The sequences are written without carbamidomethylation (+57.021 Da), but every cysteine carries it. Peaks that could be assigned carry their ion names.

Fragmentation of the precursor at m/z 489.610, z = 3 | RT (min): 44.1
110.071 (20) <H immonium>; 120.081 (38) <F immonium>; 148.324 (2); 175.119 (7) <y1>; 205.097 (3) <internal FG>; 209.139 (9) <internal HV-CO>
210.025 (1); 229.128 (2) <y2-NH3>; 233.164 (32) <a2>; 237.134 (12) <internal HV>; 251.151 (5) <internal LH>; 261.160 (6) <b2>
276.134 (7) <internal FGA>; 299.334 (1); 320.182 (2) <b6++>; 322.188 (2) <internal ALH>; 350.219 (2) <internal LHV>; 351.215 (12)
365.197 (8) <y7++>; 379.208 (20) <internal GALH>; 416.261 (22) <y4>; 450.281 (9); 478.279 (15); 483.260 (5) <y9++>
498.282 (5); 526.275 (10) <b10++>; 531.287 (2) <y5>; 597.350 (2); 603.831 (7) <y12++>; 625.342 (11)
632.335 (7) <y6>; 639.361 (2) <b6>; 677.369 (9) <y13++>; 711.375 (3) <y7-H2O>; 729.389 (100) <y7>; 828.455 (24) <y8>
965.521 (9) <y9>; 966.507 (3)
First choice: IFGALHVPTDGLAR, confident, 99%
PTMs: none | Calculated monoisotopic mass: 1465.8041 Da | Explained intensity: 86% | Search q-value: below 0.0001 | Protein match: Sarcosine dehydrogenase (RAM_38785, A0A9R0UCN6) | Species: Amycolatopsis mediterranei | Neutral mass: 1465.808 Da | Residues the ladder does not order: G3-L5, G11-A13

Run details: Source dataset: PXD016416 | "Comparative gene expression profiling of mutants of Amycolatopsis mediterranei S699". Species: Amycolatopsis mediterranei S699. Peptides were produced with trypsin as the protease. The experiment used Q Exactive as its mass spectrometer.